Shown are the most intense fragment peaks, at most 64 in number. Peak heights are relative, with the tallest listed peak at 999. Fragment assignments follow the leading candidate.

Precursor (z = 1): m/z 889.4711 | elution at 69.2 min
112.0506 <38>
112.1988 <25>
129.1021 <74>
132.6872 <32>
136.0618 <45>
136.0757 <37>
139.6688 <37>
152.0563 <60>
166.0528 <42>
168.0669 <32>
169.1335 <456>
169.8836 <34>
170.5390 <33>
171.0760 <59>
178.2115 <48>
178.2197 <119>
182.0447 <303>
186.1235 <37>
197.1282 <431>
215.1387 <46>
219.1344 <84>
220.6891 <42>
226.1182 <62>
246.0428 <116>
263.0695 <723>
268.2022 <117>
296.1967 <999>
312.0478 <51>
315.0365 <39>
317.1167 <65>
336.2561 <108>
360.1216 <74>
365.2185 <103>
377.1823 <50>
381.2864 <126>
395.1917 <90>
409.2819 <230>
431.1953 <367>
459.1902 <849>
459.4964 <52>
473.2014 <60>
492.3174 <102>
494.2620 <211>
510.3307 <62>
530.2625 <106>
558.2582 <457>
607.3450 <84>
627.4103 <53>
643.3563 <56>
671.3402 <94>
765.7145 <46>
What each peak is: 219.1344 (y2); 627.4103 (y6); 263.0695 (b2); 360.1216 (b3); 459.1902 (b4); 558.2582 (b5); 671.3402 (b6); 395.1917 (b4-CH4SO); 494.2620 (b5-CH4SO); 607.3450 (b6-CH4SO); 431.1953 (a4); 530.2625 (a5); 296.1967 (int. PVV); 409.2819 (int. PVVI); 510.3307 (int. PVVIT)
Candidate sequences:
#1 DM(ox)PVVITV | high
PTMs: oxidation on M2
Molecular formula: C39H68N8O13S
Monoisotopic mass: 888.4627 Da
Intensity explained: 58%
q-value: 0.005
Taxon: Homo sapiens
Order not shown by the fragments: D1-M2, T7-V8

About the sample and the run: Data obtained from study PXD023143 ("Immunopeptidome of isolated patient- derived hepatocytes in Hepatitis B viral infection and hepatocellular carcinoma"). Organism(s): Homo sapiens. The sample: extract: HLA-I bound peptides (immunoprecipitation). Enzyme: none (no digestion step). Run on Orbitrap Fusion Lumos, fragmented with HCD.